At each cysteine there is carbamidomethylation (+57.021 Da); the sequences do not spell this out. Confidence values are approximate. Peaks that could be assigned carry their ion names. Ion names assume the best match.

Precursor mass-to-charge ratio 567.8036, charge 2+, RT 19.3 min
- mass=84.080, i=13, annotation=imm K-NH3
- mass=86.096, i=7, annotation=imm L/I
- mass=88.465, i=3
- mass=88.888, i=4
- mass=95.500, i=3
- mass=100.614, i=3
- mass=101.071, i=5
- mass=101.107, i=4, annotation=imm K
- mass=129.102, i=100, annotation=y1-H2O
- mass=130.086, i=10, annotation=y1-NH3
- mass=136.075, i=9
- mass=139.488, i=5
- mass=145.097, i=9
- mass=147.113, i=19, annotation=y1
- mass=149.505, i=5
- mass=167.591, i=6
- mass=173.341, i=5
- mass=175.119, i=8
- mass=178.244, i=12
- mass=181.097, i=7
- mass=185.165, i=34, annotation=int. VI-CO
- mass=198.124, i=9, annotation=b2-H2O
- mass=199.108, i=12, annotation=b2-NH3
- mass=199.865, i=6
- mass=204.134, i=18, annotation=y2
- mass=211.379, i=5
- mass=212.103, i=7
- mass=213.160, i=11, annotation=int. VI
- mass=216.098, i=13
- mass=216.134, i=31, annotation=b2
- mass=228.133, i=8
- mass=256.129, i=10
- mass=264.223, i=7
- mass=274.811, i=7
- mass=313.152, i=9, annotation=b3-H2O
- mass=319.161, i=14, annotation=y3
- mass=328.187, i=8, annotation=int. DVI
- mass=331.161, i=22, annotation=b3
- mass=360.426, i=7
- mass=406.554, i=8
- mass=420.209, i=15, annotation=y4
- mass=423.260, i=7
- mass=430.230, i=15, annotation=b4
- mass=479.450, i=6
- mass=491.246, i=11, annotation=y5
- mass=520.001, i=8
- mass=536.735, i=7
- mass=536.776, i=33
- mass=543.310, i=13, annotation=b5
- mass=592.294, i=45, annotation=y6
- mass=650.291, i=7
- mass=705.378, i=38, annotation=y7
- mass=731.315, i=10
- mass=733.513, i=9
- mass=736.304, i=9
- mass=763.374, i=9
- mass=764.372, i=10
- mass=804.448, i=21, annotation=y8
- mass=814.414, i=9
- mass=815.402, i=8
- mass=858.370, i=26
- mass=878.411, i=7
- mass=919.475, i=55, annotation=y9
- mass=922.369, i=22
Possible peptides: {"SKDVITATDGK": "99%"}
Modifications: none
Formula: C47H83N13O19
Error: -0.2 ppm
Share of listed intensity explained: 60%
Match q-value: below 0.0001
Observed mass: 1133.593 Da
Order taken from the database: S1-K2

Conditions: Material from Prevotella intermedia ATCC 25611 = DSM 20706 was analysed. Sample details: strain: ATCC 25611; medium: brain-heart infusion and tryptic soy broth with hemin, vitamin K and cysteine; time: 24 h growth. Digestion was done with trypsin. Tandem mass spectra were obtained on Orbitrap Fusion Lumos.